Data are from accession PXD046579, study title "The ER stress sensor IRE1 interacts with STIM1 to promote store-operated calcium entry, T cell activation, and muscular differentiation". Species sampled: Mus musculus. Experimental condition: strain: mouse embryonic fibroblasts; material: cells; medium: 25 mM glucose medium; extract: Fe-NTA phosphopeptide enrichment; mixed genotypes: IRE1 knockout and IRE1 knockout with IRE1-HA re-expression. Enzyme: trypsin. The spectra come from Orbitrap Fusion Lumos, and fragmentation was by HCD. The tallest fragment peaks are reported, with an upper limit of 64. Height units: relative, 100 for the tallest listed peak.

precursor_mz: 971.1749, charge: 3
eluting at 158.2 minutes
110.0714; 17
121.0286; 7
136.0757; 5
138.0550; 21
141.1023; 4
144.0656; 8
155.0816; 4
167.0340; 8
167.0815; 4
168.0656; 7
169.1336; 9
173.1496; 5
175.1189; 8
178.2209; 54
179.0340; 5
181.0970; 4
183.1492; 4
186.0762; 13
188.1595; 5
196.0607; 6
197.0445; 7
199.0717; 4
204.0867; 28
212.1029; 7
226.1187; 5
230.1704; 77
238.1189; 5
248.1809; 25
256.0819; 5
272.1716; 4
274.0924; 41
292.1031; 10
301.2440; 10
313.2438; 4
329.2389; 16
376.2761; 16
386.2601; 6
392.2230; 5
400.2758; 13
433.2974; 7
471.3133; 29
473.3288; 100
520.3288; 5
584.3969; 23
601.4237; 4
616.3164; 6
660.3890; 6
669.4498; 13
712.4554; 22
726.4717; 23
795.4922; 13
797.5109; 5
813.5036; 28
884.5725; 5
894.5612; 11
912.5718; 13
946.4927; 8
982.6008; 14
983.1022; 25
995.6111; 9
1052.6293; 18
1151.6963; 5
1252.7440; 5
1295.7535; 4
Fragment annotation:
y1 +K(+229.16) 376.2761
y2 +P 473.3288
y4 +PV 669.4498
y5 +G 726.4717
y6 +A 797.5109
y8 +PT 995.6111
y9 +G 1052.6293
y10 +V 1151.6963
y11 +T 1252.7440
b1 +(+229.16)-V 329.2389
b2 +A 400.2758
b3 +A 471.3133
b4 +L 584.3969
b5 +Q 712.4554
b6 +T 813.5036
b7 +V 912.5718
b12 1295.7535
b6-18 795.4922
b7-18 894.5612
a1 301.2440
a7 884.5725
ox HexNAc fragment 138.0550
ox HexNAc fragment 144.0656
ox HexNAc-2H2O 168.0656
ox HexNAc-H2O 186.0762
ox HexNAc 204.0867
ox NeuAc-H2O 274.0924
ox NeuAc 292.1031
Y0^2 982.6008
int(GP) 155.0816
int(AGP) 226.1187
tag ion 230.1704
Y0^2 isotope 983.1022
Peptide call: (+229.16)-VAALQTVGPTAGPVPK(+229.16) with O-linked sugar of composition HexNAc1Hex1NeuAc2 (+947.323 Da); the site is not settled - fairly high, 90%
Observed mass: 2910.503 Da